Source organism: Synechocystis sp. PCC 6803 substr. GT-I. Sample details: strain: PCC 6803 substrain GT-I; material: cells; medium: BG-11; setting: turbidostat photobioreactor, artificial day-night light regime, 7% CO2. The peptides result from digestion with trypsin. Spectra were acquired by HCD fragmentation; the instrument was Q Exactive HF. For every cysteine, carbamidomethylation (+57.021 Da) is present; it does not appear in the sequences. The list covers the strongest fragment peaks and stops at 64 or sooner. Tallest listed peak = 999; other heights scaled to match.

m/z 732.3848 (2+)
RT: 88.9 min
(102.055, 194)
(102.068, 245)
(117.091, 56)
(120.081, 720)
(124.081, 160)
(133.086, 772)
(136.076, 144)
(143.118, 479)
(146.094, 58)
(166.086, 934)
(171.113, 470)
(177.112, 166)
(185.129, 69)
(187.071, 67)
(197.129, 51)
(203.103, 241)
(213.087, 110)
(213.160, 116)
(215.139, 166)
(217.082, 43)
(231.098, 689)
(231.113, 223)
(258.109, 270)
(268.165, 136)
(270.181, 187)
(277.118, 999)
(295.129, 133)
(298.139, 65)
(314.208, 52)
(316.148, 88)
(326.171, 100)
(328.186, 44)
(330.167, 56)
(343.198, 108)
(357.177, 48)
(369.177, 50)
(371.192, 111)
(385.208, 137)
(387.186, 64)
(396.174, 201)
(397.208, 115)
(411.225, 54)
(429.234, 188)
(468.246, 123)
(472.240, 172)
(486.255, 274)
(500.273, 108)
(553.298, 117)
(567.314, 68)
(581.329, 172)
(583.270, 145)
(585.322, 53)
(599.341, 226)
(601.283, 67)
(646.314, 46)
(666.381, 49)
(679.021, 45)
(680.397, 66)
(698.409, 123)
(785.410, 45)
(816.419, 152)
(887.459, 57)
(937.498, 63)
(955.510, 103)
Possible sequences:
- GIVDTLVGEALTEF: 0.99
Calculated monoisotopic mass: 1462.7555 Da | Matched intensity: 69% | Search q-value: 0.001 | Protein match: DNA gyrase subunit B (gyrB, P77966) | Organism: Synechocystis sp. | Precursor neutral mass: 1462.755 Da | Peptide ends: one end was not made by the enzyme
Assigned peaks:
mz,ion
166.086,y(1)
295.129,y(2)
396.174,y(3)
171.113,b(2)
270.181,b(3)
385.208,b(4)
486.255,b(5)
599.341,b(6)
698.409,b(7)
955.510,b(10)
277.118,y(2)-18
468.246,b(5)-18
581.329,b(6)-18
680.397,b(7)-18
937.498,b(10)-18
143.118,a(2)
185.129,internal AL
187.071,internal GE
197.129,internal TL-18
203.103,internal TE-28
213.087,internal TE-18
213.160,internal IV
215.139,internal TL
217.082,internal DT
231.098,internal TE
258.109,internal GEA
298.139,internal VDT-18
314.208,internal TLV
316.148,internal VDT
328.186,internal IVD
330.167,internal DTL
357.177,internal VGEA
371.192,internal GEAL
429.234,internal IVDT
102.055,immonium E
120.081,immonium F